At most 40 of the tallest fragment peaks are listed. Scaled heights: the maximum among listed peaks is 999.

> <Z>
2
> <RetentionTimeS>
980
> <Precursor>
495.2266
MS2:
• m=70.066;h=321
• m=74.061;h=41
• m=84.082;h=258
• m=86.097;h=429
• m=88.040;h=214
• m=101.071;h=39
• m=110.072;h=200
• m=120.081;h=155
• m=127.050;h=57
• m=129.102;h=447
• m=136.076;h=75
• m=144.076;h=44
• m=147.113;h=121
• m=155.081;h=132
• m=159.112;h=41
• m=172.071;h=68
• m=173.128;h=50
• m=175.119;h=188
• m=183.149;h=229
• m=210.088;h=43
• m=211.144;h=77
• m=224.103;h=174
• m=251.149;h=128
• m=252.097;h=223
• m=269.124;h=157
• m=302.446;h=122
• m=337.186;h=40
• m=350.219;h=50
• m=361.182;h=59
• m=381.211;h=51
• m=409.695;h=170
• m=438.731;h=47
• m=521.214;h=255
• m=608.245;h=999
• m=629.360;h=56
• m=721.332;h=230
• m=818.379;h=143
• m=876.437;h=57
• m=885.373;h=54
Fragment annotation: 175.119 = y1 +R, 361.182 = y3 +GQ(+0.98), 521.214 = y4 +C(+57.02), 608.245 = y5 +S, 721.332 = y6 +L, 818.379 = y7 +P, 409.695 = y7(2+), 172.071 = b2 +NG, 269.124 = b3 +P, 252.097 = b3-NH3, 144.076 = a2, 155.081 = GP internal, 183.149 = PL-CO internal, 211.144 = PL internal, 70.066 = imm(P), 86.097 = imm(L/I)
Best hit: NGPLSC(+57.02)GQ(+0.98)R, probability 98%
PTMs: carbamidomethylation on C6 and deamidation on Q8 | Precursor error: -1.0 ppm | Matched intensity: 60% | Cleavages seen: 6 of 8 | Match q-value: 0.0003 | Neutral mass: 988.439 Da | Residues whose order the peaks leave open: N1-G2, G7-Q8

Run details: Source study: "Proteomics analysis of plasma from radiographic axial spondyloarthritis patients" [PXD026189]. The analysed material came from Homo sapiens. The sample: material: depleted plasma; treatment: adalimumab; clinical group: axial spondyloarthritis, non-responder. Digestion of the proteins employed trypsin. MS instrument: Q Exactive HF.